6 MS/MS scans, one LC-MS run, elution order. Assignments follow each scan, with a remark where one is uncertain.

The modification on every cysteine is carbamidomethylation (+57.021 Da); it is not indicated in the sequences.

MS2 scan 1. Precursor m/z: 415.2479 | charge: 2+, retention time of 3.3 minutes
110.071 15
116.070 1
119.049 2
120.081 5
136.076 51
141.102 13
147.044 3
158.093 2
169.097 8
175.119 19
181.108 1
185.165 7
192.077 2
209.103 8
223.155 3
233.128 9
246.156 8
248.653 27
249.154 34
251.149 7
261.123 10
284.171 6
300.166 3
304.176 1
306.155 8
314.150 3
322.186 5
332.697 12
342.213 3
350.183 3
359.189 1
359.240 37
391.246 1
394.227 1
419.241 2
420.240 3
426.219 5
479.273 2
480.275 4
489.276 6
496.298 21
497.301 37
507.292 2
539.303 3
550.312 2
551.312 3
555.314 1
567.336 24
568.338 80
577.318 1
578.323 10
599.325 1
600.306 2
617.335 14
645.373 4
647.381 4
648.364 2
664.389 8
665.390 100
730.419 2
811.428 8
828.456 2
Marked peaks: y1 (175.119), y2 (246.156), y5 (489.276), y6 (617.335), y7 (730.419), y1-17 (158.093), y6-18 (599.325), y6-17 (600.306), y6-18^2 (300.166), a2 (185.165)
Possible peptides:
  VLQVGSAR: 50%
  VIQQSVR: 45%
Another sequence also explains some of the peaks.

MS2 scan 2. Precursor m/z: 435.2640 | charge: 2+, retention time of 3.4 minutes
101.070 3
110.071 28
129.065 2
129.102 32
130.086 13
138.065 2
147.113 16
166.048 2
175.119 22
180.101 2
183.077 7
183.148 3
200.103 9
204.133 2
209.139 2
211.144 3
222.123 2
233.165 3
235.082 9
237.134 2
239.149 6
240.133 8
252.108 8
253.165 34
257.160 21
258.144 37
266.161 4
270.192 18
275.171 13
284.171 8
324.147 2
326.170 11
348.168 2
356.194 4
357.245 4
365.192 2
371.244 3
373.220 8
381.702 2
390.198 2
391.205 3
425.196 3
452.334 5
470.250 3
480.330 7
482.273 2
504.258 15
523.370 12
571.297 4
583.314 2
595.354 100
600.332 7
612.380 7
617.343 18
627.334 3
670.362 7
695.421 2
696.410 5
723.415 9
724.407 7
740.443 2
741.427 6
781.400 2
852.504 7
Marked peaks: y1 (147.113), y2 (275.171), y3 (390.198), y5 (600.332), b2 (270.192), b4 (480.330), b5 (595.354), b6 (723.415), y1-18 (129.102), y1-17 (130.086), y2-18 (257.160), y2-17 (258.144), y5-17 (583.314), b2-17 (253.165), a4 (452.334), a6 (695.421), internal PL-28 (183.148), internal PL (211.144), internal PLD (326.170), internal RPLD (482.273), imm Q (101.070)
Possible peptides:
  LRPLDQK: 45%

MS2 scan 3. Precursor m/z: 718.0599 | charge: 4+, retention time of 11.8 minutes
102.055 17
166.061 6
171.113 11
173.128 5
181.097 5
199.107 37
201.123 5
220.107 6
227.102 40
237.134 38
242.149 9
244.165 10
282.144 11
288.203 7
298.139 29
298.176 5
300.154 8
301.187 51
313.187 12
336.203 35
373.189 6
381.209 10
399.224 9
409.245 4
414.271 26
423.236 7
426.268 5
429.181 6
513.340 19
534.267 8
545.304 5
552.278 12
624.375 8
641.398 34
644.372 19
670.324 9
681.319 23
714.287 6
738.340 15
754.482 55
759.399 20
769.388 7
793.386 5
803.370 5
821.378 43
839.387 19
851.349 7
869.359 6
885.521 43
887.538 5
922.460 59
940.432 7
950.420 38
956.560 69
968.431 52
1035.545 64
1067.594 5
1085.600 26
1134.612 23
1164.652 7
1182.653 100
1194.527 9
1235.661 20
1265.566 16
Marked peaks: -
Possible peptides: unassigned

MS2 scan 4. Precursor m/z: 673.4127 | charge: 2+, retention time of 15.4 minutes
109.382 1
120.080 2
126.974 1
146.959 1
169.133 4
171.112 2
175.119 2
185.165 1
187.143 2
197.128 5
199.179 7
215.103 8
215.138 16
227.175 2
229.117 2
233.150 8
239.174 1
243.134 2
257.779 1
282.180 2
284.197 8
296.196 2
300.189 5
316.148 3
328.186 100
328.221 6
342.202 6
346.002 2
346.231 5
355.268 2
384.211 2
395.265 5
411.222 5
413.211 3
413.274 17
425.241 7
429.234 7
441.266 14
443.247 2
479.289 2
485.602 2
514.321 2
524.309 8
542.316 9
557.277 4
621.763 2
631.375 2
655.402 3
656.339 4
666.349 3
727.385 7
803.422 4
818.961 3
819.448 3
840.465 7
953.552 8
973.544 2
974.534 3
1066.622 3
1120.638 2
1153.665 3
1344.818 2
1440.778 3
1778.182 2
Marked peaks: -
Possible peptides: no reliable match

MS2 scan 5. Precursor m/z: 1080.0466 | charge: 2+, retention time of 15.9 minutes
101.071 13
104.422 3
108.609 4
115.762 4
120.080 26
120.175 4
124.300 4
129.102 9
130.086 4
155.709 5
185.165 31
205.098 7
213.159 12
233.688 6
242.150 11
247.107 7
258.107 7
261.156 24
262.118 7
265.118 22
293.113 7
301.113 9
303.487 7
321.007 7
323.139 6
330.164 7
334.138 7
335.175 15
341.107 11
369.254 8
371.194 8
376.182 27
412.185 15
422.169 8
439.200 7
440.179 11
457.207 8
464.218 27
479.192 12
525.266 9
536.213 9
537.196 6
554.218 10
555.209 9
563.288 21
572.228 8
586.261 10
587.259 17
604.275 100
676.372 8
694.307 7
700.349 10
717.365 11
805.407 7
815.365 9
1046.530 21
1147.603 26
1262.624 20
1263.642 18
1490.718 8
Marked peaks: -
Possible peptides: no peptide assigned

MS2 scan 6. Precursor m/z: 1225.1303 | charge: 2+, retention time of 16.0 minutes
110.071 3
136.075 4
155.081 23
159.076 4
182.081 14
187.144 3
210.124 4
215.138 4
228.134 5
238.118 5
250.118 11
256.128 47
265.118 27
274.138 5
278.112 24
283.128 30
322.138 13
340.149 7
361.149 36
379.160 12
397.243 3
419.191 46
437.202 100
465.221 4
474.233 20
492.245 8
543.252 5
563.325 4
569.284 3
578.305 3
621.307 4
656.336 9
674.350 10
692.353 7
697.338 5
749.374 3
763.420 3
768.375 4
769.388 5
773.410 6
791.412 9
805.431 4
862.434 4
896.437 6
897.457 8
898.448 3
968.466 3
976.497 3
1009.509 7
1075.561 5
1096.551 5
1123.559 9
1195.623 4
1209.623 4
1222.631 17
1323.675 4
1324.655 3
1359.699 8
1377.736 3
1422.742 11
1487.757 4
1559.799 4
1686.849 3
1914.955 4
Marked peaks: -
Possible peptides: no reliable match

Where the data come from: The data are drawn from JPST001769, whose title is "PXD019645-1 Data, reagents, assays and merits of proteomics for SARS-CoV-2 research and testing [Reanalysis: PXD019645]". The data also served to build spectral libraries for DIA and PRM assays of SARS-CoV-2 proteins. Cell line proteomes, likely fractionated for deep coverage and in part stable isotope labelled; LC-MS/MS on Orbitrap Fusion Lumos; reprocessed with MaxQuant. Protease: trypsin. Mass spectrometer used: Orbitrap Fusion Lumos.